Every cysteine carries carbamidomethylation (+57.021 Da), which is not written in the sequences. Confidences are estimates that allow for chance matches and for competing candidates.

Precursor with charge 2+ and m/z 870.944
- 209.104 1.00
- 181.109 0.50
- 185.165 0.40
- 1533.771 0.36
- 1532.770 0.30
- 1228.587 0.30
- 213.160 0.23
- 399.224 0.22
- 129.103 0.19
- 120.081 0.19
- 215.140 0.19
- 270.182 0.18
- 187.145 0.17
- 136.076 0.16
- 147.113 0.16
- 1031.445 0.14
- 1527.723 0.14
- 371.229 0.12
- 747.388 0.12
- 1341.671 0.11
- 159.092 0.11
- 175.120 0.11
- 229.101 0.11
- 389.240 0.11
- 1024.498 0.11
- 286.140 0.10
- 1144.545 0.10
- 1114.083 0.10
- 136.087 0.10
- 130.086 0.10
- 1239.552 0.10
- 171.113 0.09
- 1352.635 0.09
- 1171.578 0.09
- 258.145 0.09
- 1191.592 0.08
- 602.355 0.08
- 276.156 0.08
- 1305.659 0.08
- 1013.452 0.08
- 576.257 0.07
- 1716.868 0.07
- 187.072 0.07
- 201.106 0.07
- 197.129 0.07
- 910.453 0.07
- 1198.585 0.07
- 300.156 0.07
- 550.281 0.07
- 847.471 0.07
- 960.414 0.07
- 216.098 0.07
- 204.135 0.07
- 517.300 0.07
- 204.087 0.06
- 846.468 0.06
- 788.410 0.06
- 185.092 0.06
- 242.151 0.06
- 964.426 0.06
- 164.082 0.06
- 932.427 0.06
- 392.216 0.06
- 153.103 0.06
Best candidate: IVGEIGFNYTEEQLK isolated at M+1
Confidence in the match: 0.90
Modified residues: none | Molecular formula: C79H122N18O26 | Bonds covered: 10 of 14 | Observed mass: 1739.873 Da (M+1 peak)
Peaks accounted for: 120.081: imm F, 129.103: y1-H2O, 130.086: y1-NH3, 136.076: imm Y, 147.113: y1, 185.165: a2, 213.160: b2, 270.182: b3, 286.140: internal-VGE, 300.156: internal-GEI, 371.229: y3-NH3, 399.224: b4, 517.300: y4, 747.388: y6, 910.453: y7, 1024.498: y8, 1228.587: y10, 1341.671: y11, 1352.635: b12, 1527.723: y13

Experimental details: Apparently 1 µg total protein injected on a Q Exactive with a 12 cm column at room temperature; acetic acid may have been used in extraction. Protein cleavage by trypsin. MS/MS fragmentation: HCD.